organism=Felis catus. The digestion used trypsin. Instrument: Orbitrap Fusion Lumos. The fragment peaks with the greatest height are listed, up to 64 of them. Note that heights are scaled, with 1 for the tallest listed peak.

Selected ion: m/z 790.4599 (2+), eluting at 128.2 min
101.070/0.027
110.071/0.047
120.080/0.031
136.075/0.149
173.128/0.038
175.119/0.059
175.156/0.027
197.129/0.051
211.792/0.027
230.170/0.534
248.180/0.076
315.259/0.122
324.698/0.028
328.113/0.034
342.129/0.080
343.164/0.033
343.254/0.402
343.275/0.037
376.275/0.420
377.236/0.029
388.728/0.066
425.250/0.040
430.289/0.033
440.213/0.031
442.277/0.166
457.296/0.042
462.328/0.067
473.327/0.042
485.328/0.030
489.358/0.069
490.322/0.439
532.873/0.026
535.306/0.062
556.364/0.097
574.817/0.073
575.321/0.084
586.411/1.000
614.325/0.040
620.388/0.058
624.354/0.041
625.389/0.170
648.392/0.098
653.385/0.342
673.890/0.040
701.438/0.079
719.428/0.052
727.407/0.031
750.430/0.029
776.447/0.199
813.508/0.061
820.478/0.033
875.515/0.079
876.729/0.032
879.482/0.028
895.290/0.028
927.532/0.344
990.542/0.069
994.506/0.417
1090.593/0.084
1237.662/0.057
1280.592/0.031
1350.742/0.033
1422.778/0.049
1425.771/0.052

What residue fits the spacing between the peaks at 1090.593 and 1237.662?
The residue matching the gap of 147.069 is phenylalanine (F), residue mass 147.068.

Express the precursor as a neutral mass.
It is 1578.905 Da, since (m/z − 1.00728) × 2 gives that value.

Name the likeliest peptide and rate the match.
(+229.16)-LFYPEDPIK(+229.16), probability 99%

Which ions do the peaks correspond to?
376.28 y1; 489.36 y2; 586.41 y3; 701.44 y4; 927.53 y6; 1090.59 y7; 1237.66 y8; 343.25 b1; 490.32 b2; 653.39 b3; 879.48 b5; 994.51 b6; 315.26 a1; 462.33 a2; 625.39 a3; 342.13 internal-PED; 120.08 F immonium; 136.08 Y immonium; 230.17 cleaved tag

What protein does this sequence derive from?
5-phosphohydroxy-L-lysine phospho-lyase (PHYKPL, A0ABI7ZHG5), residues 152 to 160.